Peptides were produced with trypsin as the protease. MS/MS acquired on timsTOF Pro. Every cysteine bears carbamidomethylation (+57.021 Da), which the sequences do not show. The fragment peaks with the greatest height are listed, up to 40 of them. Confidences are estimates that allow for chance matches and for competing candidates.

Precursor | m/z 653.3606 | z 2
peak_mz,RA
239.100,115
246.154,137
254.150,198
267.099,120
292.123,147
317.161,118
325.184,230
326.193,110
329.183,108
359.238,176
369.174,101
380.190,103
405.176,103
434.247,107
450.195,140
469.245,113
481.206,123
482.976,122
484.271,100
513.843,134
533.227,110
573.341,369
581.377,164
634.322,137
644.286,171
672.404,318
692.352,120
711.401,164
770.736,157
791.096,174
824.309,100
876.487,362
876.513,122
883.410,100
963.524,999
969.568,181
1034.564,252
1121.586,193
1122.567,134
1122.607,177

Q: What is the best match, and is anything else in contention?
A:
* ALSASGFVVDIAR [very strong, 99%]

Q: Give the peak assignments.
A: [(246.154, "y2"), (359.238, "y3"), (573.341, "y5"), (672.404, "y6"), (876.487, "y8"), (963.524, "y9"), (1034.564, "y10"), (1121.586, "y11"), (634.322, "b7"), (254.150, "b3-H2O"), (325.184, "b4-H2O"), (469.245, "b6-H2O")]